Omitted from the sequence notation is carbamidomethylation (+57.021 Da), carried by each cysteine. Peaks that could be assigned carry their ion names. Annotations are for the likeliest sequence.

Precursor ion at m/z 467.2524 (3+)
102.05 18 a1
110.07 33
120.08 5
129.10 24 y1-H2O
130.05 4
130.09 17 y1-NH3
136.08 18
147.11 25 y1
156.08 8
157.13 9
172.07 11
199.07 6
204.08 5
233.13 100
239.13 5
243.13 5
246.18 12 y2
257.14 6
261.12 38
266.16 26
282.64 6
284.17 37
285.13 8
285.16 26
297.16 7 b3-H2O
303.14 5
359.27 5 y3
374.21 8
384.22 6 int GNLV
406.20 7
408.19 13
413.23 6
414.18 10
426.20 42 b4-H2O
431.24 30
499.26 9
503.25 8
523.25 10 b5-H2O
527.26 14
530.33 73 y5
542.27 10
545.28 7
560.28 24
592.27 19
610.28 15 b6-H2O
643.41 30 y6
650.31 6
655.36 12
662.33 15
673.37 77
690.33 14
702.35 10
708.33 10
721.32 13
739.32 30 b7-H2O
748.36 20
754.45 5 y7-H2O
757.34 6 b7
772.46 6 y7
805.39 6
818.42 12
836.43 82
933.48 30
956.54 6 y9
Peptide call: EGKEPSEIGNLVK - 99%
Elemental formula: C60H102N16O22 | Monoisotopic mass: 1398.7355 Da | Mass error: -0.1 ppm | Cleavages seen: 7 of 12 | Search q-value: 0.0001 | Observed mass: 1398.735 Da

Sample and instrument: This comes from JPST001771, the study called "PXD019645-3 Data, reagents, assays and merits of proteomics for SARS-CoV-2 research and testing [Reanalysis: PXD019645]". Sample conditions: material: cells. The proteins were cleaved with trypsin. Spectrometer: Orbitrap Fusion Lumos.